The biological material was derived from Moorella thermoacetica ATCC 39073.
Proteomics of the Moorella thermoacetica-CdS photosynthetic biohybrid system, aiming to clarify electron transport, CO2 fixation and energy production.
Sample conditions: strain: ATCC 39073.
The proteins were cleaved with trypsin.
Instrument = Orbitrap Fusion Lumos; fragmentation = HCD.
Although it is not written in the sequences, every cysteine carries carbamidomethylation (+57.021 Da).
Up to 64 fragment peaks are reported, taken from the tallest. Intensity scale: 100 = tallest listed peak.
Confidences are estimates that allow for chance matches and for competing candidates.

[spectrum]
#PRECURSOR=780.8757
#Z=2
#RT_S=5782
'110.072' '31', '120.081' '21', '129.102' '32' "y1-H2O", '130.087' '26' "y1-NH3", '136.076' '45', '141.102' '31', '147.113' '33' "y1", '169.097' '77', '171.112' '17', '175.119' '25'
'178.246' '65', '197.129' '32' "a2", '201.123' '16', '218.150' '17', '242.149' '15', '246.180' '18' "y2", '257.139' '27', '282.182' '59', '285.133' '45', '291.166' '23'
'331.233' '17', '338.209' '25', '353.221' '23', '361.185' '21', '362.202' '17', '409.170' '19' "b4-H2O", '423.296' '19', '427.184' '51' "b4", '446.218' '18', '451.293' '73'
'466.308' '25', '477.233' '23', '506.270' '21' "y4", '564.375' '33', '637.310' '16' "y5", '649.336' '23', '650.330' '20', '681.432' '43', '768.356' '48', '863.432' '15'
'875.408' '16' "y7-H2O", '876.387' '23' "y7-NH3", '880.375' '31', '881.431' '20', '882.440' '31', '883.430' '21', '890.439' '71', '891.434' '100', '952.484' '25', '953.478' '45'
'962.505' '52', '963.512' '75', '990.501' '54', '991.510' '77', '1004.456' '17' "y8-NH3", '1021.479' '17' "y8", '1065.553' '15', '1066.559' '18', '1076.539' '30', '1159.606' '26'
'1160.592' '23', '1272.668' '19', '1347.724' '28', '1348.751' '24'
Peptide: [Gln->pyro-Glu]-QISDLQQQMMEVK, 90%
Modified residues: cyclisation to pyroglutamate on the N-terminus; Formula: C65H109N17O23S2; Error: +2.9 ppm; Share of listed intensity explained: 16%; Bond coverage: 6 of 12; Measured neutral mass: 1559.737 Da
Probable co-eluting peptide: RTYVEGQGVPALIAIYQDASGK [z=3] - y3 291.17, y4 362.20, y5 477.23, b5 649.34, y7 768.36, b8 891.43, b9 990.50, y10 1065.55